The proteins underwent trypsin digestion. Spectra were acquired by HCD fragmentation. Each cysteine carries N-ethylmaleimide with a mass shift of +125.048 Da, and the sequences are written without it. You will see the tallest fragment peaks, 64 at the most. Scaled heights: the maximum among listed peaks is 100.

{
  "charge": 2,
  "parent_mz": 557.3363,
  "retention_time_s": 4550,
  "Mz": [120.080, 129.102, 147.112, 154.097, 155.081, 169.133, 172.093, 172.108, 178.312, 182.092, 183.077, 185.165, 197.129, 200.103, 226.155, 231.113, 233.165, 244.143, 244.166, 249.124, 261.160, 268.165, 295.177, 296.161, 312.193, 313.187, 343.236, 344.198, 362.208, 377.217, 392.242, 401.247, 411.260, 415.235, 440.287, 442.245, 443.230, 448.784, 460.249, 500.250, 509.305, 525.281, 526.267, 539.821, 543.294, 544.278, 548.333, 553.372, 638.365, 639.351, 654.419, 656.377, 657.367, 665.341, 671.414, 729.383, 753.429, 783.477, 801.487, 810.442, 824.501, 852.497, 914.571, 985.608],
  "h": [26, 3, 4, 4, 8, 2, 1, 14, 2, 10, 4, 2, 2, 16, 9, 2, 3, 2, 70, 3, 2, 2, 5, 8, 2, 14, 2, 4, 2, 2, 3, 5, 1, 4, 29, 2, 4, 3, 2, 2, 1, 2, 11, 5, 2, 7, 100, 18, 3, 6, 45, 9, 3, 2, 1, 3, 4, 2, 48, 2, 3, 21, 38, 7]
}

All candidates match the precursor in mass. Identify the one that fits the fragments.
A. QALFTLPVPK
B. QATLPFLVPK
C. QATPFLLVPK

QALFTLPVPK, labeled A. Compare the matched b and y ions: 12 for A, 6 for B and 6 for C.

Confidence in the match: 99%
Assignments: 120.080 F immonium; 129.102 y1-H2O; 147.112 y1; 169.133 internal-PV-CO; 172.108 a2; 182.092 b2-H2O; 183.077 b2-NH3; 197.129 internal-PV; 200.103 b2; 226.155 y2-H2O; 231.113 internal-FT-H2O; 233.165 internal-LF-CO; 244.166 y2; 249.124 internal-FT; 261.160 internal-LF; 295.177 b3-H2O; 296.161 b3-NH3; 312.193 internal-TLP; 313.187 b3; 343.236 y3; 344.198 internal-LFT-H2O; 362.208 internal-LFT; 392.242 y7-H2O^2; 401.247 y7^2; 411.260 internal-TLPV; 440.287 y4; 442.245 b4-H2O; 443.230 b4-NH3; 448.784 y8-H2O^2; 543.294 b5-H2O; 544.278 b5-NH3; 548.333 prec-H2O^2; 553.372 y5; 654.419 y6; 656.377 b6-H2O; 657.367 b6-NH3; 753.429 b7-H2O; 783.477 y7-H2O; 801.487 y7; 852.497 b8-H2O; 914.571 y8; 985.608 y9